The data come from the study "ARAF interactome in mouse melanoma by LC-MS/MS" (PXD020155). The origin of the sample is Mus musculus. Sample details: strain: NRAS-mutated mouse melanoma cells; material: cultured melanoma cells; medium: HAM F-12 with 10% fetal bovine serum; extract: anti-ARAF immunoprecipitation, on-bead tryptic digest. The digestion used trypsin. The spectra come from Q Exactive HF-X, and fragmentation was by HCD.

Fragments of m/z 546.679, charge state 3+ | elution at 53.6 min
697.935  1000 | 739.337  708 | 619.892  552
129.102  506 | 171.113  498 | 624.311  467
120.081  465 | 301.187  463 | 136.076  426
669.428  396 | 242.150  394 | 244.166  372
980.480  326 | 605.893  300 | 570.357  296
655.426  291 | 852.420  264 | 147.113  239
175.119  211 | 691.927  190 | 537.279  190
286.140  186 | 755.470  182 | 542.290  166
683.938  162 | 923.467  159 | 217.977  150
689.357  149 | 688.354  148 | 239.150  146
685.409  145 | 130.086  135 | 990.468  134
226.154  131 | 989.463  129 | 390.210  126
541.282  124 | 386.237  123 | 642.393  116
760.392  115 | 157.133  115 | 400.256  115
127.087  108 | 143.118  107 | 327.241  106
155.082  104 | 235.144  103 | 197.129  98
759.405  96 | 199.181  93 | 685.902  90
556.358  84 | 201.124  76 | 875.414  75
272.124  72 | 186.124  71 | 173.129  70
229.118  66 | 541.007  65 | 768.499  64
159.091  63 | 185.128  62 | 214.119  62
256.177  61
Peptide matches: {"VRVPYRVVGLVVGPK": "high"}
Mods: none | Formula: C77H132N22O17 | Theoretical neutral mass: 1637.0141 Da | Bond coverage: 10 of 14 | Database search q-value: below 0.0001 | Measured neutral mass: 1637.015 Da | Order not shown by the fragments: V1-R2, P4-R6, G9-L10
Interpreted peaks: 697.935 [b13 2+] | 619.892 [b11 2+] | 129.102 [y1-H2O] | 120.081 [b2-NH3 2+] | 301.187 [y3] | 136.076 [immonium Y] | 669.428 [y7] | 244.166 [y2] | 570.357 [b10 2+] | 147.113 [y1] | 691.927 [y13 2+] | 239.150 [b2-NH3] | 130.086 [y1-NH3] | 226.154 [y2-H2O] | 386.237 [b6 2+] | 642.393 [y12 2+] | 400.256 [y4] | 541.007 [p-NH3 3+] | 768.499 [y8] | 256.177 [b2]
Probable second peptide in the scan: LGALDSFGSAR, 2+, precursor 547.29. Ions: 171.113 [b2] | 175.119 [y1] | 242.150 [b3] | 390.210 [y4] | 537.279 [y5] | 624.311 [y6] | 739.337 [y7] | 852.420 [y8] | 980.480 [y10]